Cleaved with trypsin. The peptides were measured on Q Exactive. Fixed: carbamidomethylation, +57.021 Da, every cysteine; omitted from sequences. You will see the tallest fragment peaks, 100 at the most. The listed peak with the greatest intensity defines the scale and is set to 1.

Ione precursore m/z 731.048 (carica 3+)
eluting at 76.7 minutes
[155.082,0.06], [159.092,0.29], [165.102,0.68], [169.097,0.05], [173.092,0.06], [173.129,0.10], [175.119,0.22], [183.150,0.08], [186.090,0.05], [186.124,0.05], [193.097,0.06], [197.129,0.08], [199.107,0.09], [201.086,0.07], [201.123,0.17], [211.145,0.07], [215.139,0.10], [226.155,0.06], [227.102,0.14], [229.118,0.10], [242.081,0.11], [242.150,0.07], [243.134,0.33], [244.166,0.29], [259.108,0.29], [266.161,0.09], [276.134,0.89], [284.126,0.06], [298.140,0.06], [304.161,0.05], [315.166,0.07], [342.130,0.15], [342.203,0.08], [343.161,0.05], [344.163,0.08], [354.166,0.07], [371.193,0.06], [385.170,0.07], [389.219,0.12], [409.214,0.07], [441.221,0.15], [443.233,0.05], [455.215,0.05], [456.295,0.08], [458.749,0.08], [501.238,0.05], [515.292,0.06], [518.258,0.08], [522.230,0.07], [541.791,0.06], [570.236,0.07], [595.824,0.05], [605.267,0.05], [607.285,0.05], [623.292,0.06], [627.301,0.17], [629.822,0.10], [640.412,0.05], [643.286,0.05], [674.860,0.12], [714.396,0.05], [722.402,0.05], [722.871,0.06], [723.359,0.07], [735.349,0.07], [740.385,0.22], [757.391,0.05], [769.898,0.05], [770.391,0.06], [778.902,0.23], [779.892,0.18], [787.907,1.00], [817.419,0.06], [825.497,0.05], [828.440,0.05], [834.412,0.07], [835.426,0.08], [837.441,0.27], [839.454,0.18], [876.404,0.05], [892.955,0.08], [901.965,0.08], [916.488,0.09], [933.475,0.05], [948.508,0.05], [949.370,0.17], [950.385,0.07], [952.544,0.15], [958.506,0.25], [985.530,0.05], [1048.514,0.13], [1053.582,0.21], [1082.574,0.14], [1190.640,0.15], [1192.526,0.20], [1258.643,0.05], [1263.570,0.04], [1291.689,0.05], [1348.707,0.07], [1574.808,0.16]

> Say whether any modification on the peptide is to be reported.
No, there is none to report.

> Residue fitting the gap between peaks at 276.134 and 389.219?
The gap comes to 113.085. The residue that fits is leucine or isoleucine (L/I), residue mass 113.084.

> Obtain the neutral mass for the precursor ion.
The neutral mass is 2190.122 Da, from (m/z − 1.00728) × 3.

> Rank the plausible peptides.
FQLEVPEGTHTLVLWHER [very strong]

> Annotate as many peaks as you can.
y1 +R (175.119), y2 +E (304.161), y3 +H (441.221), y4 +W (627.301), y5 +L (740.385), y6 +V (839.454), y7 +L (952.544), y8 +T (1053.582), y9 +H (1190.640), y9++ (595.824), y10 +T (1291.689), y11 +G (1348.707), y11++ (674.860), y13 +PE (1574.808), y13++ (787.907), y14++ +V (837.441), y15++ +E (901.965), y16++ +L (958.506), b2 +FQ (276.134), b3 +L (389.219), b4 +E (518.258), y5-NH3 (723.359), y13-H2O++ (778.902), y14-H2O++ (828.440), y15-H2O++ (892.955), b2-NH3 (259.108), b4-NH3 (501.238), internal-VP (197.129), internal-PE-CO (199.107), internal-EV-CO (201.123), internal-TL (215.139), internal-PE (227.102), internal-EV (229.118), internal-QL (242.150), internal-LE (243.134), internal-PEG (284.126), internal-LEV (342.203), internal-QLE (371.193), internal-PEGT (385.170), internal-EVPE (455.215), internal-PEGTH (522.230), immonium W (159.092)
Likely co-fragmented peptide: HKPDEPLVLGGDWNVAPEDIDTYDPK, charge 4, m/z 730.86; its peaks: y2 (244.166), b2 (266.161), b5 (607.285), b7 (817.419), b8 (916.488), b12 (1258.643), y11 (1263.570)